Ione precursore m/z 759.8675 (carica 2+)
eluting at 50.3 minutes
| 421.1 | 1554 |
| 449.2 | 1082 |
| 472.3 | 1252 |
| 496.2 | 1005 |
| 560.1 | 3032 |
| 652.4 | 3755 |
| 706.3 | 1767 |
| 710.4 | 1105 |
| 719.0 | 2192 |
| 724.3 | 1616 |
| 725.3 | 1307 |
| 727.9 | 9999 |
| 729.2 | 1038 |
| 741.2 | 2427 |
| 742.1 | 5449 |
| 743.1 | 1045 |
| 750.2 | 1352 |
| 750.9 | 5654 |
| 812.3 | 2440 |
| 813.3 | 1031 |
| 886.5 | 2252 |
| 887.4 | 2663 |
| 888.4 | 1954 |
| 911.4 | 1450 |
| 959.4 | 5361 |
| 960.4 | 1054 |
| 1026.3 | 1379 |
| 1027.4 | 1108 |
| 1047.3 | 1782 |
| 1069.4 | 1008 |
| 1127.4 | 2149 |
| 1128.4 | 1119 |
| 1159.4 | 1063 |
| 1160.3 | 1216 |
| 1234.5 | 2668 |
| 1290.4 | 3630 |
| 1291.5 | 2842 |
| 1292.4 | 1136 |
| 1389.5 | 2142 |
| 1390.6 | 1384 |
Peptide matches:
* HM[+15.9949]GW[+31.9898]TEAADLIVK 35%
Neutral mass: 1517.720 Da
Annotation: 472.3 y4, 729.2 y7, 959.4 y9, 1234.5 y11, 560.1 b4, 1047.3 b9, 1160.3 b10, 750.9 precursor-H2O++, 960.4 y9 isotope

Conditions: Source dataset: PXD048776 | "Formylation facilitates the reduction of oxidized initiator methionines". Species: Escherichia coli. The sample: method: C18 nanoLC, Orbitrap Fusion Lumos, positive mode, DDA CID. Cleaved with trypsin. Fragmentation mode: CID. MS2 resolution: low (0.5 m/z tolerance).